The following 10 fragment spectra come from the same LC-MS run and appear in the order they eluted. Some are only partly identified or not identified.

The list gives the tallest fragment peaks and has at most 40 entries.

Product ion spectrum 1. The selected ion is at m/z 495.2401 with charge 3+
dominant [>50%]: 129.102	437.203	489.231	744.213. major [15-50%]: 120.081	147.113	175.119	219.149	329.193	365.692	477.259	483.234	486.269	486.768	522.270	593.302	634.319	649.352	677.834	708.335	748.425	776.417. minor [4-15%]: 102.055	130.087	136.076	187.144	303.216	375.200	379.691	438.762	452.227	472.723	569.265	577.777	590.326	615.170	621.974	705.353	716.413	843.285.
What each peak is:
m/z 175.119: y1
m/z 375.200: y3
m/z 522.270: y4
m/z 593.302: y5
m/z 708.335: y6
m/z 577.777: y9++
m/z 634.319: y10++
m/z 677.834: y11++
m/z 452.227: y11+++
m/z 569.265: y9-NH3++
m/z 379.691: b6-H2O++
m/z 437.203: b7-H2O++
m/z 472.723: b8-H2O++
m/z 102.055: a1
m/z 489.231: parent-H2O+++
m/z 120.081: imm(F)
Leading candidate: ESIH[Oxidation]RHDAFAER
Match confidence: 35%
Also possible: ESIHRH[Oxidation]DAFAER - 35%
Positional isomers that this scan does not fully resolve.
Observed mass: 1482.698 Da

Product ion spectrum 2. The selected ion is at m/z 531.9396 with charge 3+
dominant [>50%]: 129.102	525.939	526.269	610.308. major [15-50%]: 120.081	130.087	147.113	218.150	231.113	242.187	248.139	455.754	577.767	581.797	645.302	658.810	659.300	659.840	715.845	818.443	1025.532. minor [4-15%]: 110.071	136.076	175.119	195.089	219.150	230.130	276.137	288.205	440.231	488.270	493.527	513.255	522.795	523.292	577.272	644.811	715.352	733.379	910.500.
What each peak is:
m/z 147.113: y1
m/z 910.500: y7
m/z 455.754: y7++
m/z 1025.532: y8
m/z 581.797: y9++
m/z 610.308: y10++
m/z 659.840: y11++
m/z 440.231: y11+++
m/z 733.379: y12++
m/z 276.137: b2
m/z 129.102: y1-H2O
m/z 130.087: y1-NH3
m/z 242.187: y2-H2O
m/z 577.272: b10-H2O++
m/z 577.767: b10-NH3++
m/z 658.810: b11-H2O++
m/z 659.300: b11-NH3++
m/z 715.352: b12-H2O++
m/z 715.845: b12-NH3++
m/z 248.139: a2
m/z 525.939: parent-H2O+++
m/z 526.269: parent-NH3+++
m/z 195.089: internal-GH
m/z 110.071: imm(H)
m/z 120.081: imm(F)
m/z 136.076: imm(Y)
Leading candidate: QFVGHDTTREYLK
Match confidence: 99%
Also possible: none in contention
Molecular formula: C71H108N20O22
Error: +1.4 ppm
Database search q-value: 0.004
Protein's organism: Methanococcus maripaludis
Observed mass: 1592.797 Da
Cleavage: one end was not made by the enzyme

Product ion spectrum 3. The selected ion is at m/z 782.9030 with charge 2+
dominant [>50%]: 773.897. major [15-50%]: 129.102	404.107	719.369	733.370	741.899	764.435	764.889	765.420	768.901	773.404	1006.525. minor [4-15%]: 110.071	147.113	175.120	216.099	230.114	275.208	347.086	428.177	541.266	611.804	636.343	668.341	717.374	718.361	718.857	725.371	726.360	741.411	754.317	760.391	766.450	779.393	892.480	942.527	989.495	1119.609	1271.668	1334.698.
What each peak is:
m/z 147.113: y1
m/z 275.208: y2
m/z 779.393: y6
m/z 892.480: y7
m/z 1006.525: y8
m/z 1119.609: y9
m/z 668.341: y11++
m/z 230.114: b2
m/z 129.102: y1-H2O
m/z 942.527: y8-CH4SO
m/z 989.495: y8-NH3
m/z 636.343: y11-CH4SO++
m/z 428.177: b4-H2O
m/z 541.266: b5-H2O
m/z 773.897: parent-H2O++
Leading candidate: QTTN[Deamidated]INLM[Oxidation]DEIKK
Match confidence: 70%
Also possible: QTTNINLM[Oxidation]DEIKK picked at isotope +1 - 15%
The extra dalton could be deamidation or an isotope peak.
Protein's organism: Methanococcus maripaludis
Observed mass: 1563.791 Da

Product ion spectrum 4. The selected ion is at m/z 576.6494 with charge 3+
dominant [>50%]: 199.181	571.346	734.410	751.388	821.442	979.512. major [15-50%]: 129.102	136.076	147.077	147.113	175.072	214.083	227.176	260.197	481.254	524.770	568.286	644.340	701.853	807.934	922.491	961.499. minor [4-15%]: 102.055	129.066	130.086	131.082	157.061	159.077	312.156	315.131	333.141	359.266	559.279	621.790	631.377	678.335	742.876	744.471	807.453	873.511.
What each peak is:
m/z 147.113: y1
m/z 260.197: y2
m/z 631.377: y6
m/z 873.511: y8
m/z 644.340: y11++
m/z 701.853: y12++
m/z 751.388: y13++
m/z 807.934: y14++
m/z 227.176: b2
m/z 129.102: y1-H2O
m/z 130.086: y1-NH3
m/z 742.876: y13-NH3++
m/z 199.181: a2
m/z 102.055: imm(E)
Leading candidate: ILVDFNH[Oxidation]ELAGKDLK
Match confidence: 70%
Also possible: none in contention
Observed mass: 1726.926 Da

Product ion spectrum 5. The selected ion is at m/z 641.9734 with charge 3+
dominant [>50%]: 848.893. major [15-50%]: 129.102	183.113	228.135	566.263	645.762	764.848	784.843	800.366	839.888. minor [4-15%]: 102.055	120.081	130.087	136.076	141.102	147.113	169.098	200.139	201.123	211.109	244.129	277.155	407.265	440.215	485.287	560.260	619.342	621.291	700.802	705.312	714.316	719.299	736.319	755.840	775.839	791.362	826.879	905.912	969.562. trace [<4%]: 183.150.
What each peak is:
m/z 147.113: y1
m/z 407.265: y3
m/z 619.342: y5
m/z 621.291: y10++
m/z 714.316: y12++
m/z 764.848: y13++
m/z 800.366: y14++
m/z 848.893: y15++
m/z 566.263: y15+++
m/z 905.912: y16++
m/z 228.135: b2
m/z 129.102: y1-H2O
m/z 130.087: y1-NH3
m/z 705.312: y12-H2O++
m/z 755.840: y13-H2O++
m/z 791.362: y14-H2O++
m/z 839.888: y15-H2O++
m/z 211.109: b2-NH3
m/z 200.139: a2
m/z 141.102: internal-PA-CO
m/z 169.098: internal-PA
m/z 102.055: imm(E)
m/z 120.081: imm(F)
Leading candidate: LNPATGEVLEENPDFLK + a calcium ion in place of two protons (+37.947 Da) (site open)
Match confidence: 90%
Also possible: none in contention
Protein's organism: Methanococcus maripaludis
Observed mass: 1922.898 Da

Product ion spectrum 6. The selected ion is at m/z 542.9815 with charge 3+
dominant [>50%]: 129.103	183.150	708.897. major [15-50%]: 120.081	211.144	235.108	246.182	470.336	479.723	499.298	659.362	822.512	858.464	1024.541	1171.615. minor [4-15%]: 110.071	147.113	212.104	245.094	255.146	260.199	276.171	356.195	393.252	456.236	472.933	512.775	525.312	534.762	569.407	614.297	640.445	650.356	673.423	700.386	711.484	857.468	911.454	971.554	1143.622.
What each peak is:
m/z 147.113: y1
m/z 260.199: y2
m/z 673.423: y6
m/z 614.297: b5
m/z 129.103: y1-H2O
m/z 110.071: imm(H)
m/z 120.081: imm(F)
Leading candidate: H[Oxidation]FVDVLNIGKDIIK
Match confidence: 35%
Also possible: none in contention
Observed mass: 1625.923 Da

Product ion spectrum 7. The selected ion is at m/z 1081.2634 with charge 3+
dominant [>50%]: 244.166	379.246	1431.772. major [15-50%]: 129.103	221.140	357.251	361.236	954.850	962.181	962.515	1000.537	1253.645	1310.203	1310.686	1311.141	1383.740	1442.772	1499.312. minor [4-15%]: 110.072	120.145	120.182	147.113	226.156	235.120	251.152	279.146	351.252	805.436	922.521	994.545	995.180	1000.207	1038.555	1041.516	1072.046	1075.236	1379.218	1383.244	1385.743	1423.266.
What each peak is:
m/z 147.113: y1
m/z 244.166: y2
m/z 357.251: y3
m/z 1383.244: y23++
m/z 1431.772: y24++
m/z 954.850: y24+++
m/z 1000.537: y25+++
m/z 379.246: b3
m/z 922.521: b16++
m/z 1442.772: b24++
m/z 1499.312: b25++
m/z 129.103: y1-H2O
m/z 226.156: y2-H2O
m/z 1423.266: y24-NH3++
m/z 361.236: b3-H2O
m/z 351.252: a3
m/z 235.120: internal-HP
m/z 251.152: internal-IH
m/z 110.072: imm(H)
m/z 1383.740: y23++ isotope
Leading candidate: KIHPPAHIVIVSERHEPYFYLLEDLPK picked at isotope +1
Match confidence: 60%
Also possible: none in contention
Observed mass: 3240.768 Da (M+1 peak)

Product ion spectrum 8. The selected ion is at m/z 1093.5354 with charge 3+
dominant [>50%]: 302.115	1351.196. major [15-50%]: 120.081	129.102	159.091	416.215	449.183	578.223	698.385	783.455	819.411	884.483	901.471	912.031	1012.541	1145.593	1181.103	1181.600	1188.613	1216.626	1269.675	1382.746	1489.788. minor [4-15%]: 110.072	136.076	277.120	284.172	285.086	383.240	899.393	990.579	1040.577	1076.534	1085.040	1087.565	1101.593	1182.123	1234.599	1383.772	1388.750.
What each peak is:
m/z 284.172: y2
m/z 383.240: y3
m/z 884.483: y8
m/z 1012.541: y9
m/z 1269.675: y12
m/z 1382.746: y13
m/z 1145.593: y22++
m/z 1181.103: y23++
m/z 1216.626: y24++
m/z 1351.196: y27++
m/z 302.115: b2
m/z 449.183: b3
m/z 578.223: b4
m/z 129.102: y1-H2O
m/z 277.120: internal-FE
m/z 110.072: imm(H)
m/z 120.081: imm(F)
m/z 159.091: imm(W)
m/z 1181.600: y23++ isotope
Leading candidate: WDFEPTAAAGDEVITGDVIGTVQETASIVHK with a sodium ion in place of a proton (+21.982 Da); the site is not settled
Match confidence: 40%
Also possible: none in contention
Observed mass: 3277.584 Da

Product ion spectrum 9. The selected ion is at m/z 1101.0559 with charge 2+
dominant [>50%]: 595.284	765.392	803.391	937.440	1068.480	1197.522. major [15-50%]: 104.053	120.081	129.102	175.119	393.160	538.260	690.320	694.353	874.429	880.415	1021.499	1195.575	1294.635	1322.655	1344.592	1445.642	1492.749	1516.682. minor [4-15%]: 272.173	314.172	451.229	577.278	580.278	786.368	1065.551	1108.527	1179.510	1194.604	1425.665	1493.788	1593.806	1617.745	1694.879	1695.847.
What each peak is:
m/z 577.278: y5
m/z 1065.551: y9
m/z 1194.604: y10
m/z 1322.655: y11
m/z 1492.749: y13
m/z 1593.806: y14
m/z 1694.879: y15
m/z 393.160: b4
m/z 129.102: y1-H2O
m/z 690.320: b7-H2O
m/z 104.053: imm(M)
m/z 120.081: imm(F)
Leading candidate: GFMGITTGIQEFEVLDSDIK picked at isotope +1
Match confidence: 45%
Also possible: GFMGITTGIQEFEVIDSDIK picked at isotope +1 - 45%
These differ only by I and L, which have the same mass.
Observed mass: 2200.097 Da (M+1 peak)

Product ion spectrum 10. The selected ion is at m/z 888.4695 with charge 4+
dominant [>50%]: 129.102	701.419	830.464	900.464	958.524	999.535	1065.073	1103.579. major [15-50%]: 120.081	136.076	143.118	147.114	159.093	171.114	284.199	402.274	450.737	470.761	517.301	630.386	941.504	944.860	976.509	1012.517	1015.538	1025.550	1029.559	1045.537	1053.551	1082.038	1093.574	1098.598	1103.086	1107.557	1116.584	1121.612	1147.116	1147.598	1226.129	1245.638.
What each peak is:
m/z 147.114: y1
m/z 402.274: y4
m/z 517.301: y5
m/z 630.386: y6
m/z 701.419: y7
m/z 830.464: y8
m/z 958.524: y9
m/z 1029.559: y10
m/z 1116.584: y11
m/z 1245.638: y12
m/z 1025.550: y19++
m/z 1226.129: y23++
m/z 1045.537: y29+++
m/z 171.114: b2
m/z 284.199: b3
m/z 900.464: b8
m/z 450.737: b8++
m/z 999.535: b9
m/z 1098.598: b10
m/z 1053.551: b19++
m/z 1103.086: b20++
m/z 129.102: y1-H2O
m/z 941.504: y9-NH3
m/z 470.761: y9-H2O++
m/z 143.118: a2
m/z 136.076: imm(Y)
m/z 159.093: imm(W)
m/z 1103.579: b20++ isotope
Leading candidate: AVIMKNNEVVGTGWVYTKDVVESAQEALDAALK picked at isotope +2
Match confidence: 99%
Also possible: none in contention
Molecular formula: C157H254N40O51S
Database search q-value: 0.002
Protein's organism: Methanococcus maripaludis
Observed mass: 3549.849 Da (M+2 peak)

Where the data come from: The study's record names Nitratidesulfovibrio vulgaris str. Hildenborough and Methanococcus maripaludis S2. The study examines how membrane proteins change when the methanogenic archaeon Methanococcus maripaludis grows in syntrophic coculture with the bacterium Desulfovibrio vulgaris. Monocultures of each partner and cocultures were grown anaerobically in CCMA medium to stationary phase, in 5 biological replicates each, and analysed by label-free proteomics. The sample: treatment: monoculture; material: whole cells; medium: CCMA medium, anaerobic, 37 °C; time: stationary phase. Proteins were digested with trypsin. Fragmentation: HCD; instrument: Orbitrap Exploris 480.